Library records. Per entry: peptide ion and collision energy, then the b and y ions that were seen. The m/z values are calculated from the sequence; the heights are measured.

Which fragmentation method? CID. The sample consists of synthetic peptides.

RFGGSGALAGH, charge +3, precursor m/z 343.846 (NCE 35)
(335.17,100) = y8^2; (284.14,99) = y3; (397.22,88) = y4
(373.70,86) = b8^2; (317.16,80) = b7^2; (199.11,46) = y4^2
(409.22,33) = b9^2; (633.31,33) = b7; (306.66,25) = y7^2
(213.10,21) = y2; (562.27,18) = b6; (263.14,16) = y6^2
(234.63,13) = y5^2; (156.08,12) = y1; (468.26,10) = y5
(253.13,8) = b5^2; (505.25,8) = b5; (281.64,7) = b6^2
(612.31,7) = y7; (437.21,4) = y10^2; (304.18,3) = b2
(418.22,3) = b4; (525.28,3) = y6; (361.20,2) = b3
(437.73,2) = b10^2

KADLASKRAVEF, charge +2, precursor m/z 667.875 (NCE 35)
(585.34,100) = b11^2; (603.83,86) = y11^2; (520.81,44) = b10^2
(568.31,39) = y10^2; (1020.58,37) = y9; (836.46,34) = y7
(907.50,27) = y8; (586.32,22) = b6; (621.34,21) = y5
(315.17,12) = b3; (499.29,12) = b5; (510.80,10) = y9^2
(749.43,9) = y6; (1206.65,9) = y11; (1040.62,8) = b10
(1135.61,8) = y10; (471.28,6) = b9^2; (428.25,5) = b4
(714.41,5) = b7; (870.52,5) = b8; (454.25,4) = y8^2
(394.20,3) = y3; (435.76,3) = b8^2; (941.55,3) = b9
(375.22,1) = y6^2; (465.23,1) = y4

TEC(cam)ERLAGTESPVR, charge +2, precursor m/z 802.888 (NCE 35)
(688.36,100) = y6; (458.27,69) = y4; (1147.50,68) = b10
(543.31,48) = y10^2; (745.38,30) = y7; (929.51,23) = y9
(816.42,22) = y8; (459.21,16) = b8^2; (1234.54,16) = b11
(1430.66,15) = b13; (676.27,12) = b5; (789.36,10) = b6
(860.39,9) = b7; (371.24,6) = y3; (917.41,6) = b8
(752.36,5) = y13^2; (587.31,4) = y5; (607.83,4) = y11^2
(1018.46,4) = b9; (520.17,2) = b4; (574.26,2) = b10^2
(715.83,2) = b13^2; (391.13,1) = b3; (430.70,1) = b7^2
(666.30,1) = b12^2; (1085.61,1) = y10

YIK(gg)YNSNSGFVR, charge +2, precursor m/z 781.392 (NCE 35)
(643.32,100) = y10^2; (1043.49,76) = y9; (880.43,38) = y8
(519.29,37) = b3; (766.38,17) = y7; (682.36,14) = b4
(699.86,11) = y11^2; (565.31,10) = y5; (1285.63,10) = y10
(679.35,8) = y6; (478.28,7) = y4; (1387.66,6) = b11
(383.70,5) = y7^2; (796.40,4) = b5; (421.26,3) = y3
(883.43,3) = b6; (1084.51,3) = b8; (1288.60,3) = b10
(274.19,2) = y2; (277.15,2) = b2; (644.80,2) = b10^2
(997.47,2) = b7; (522.25,1) = y9^2; (1141.53,1) = b9

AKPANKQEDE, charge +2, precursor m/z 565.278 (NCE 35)
(930.42,100) = y8; (465.71,59) = y8^2; (491.75,47) = b9^2
(200.14,16) = b2; (482.27,11) = b5; (434.24,9) = b8^2
(520.19,8) = y4; (762.33,8) = y6; (648.28,7) = y5
(610.37,5) = b6; (867.47,5) = b8; (297.19,4) = b3
(392.13,4) = y3; (263.09,3) = y2; (369.72,2) = b7^2
(529.76,2) = y9^2; (833.36,2) = y7

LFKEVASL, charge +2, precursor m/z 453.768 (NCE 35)
(646.38,100) = y6; (688.40,54) = b6; (219.13,37) = y2
(775.43,34) = b7; (389.25,29) = b3; (261.16,27) = b2
(397.23,24) = y7^2; (617.37,24) = b5; (388.22,23) = b7^2
(518.30,21) = b4; (793.45,19) = y7; (290.17,11) = y3
(132.10,5) = y1; (344.71,2) = b6^2

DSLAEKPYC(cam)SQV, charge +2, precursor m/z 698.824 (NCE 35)
(640.28,100) = b11^2; (753.32,93) = y6; (516.23,83) = b5
(881.42,75) = y7; (1064.47,74) = b9; (641.31,60) = y11^2
(644.33,57) = b6; (1010.46,53) = y8; (1151.50,50) = b10
(1081.50,40) = y9; (904.44,38) = b8; (387.19,33) = b4
(316.15,29) = b3; (597.79,28) = y10^2; (576.26,23) = b10^2
(493.21,17) = y4; (532.74,17) = b9^2; (333.18,14) = y3
(246.14,7) = y2; (541.25,7) = y9^2; (1279.56,4) = b11
(656.27,3) = y5; (452.72,2) = b8^2; (741.38,2) = b7
(1194.58,2) = y10; (371.19,1) = b7^2; (441.21,1) = y7^2

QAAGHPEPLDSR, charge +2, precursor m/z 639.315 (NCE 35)
(813.41,100) = y7; (262.15,85) = y2; (1016.48,54) = b10
(587.31,31) = y5; (465.22,23) = b5; (539.77,23) = y10^2
(575.29,15) = y11^2; (562.27,8) = b6

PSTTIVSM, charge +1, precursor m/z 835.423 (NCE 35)
(599.34,100) = b6; (500.27,69) = b5; (686.37,42) = b7
(387.19,13) = b4; (286.14,6) = b3; (651.34,5) = y6
(449.24,3) = y4; (550.29,2) = y5; (336.16,1) = y3
(738.37,1) = y7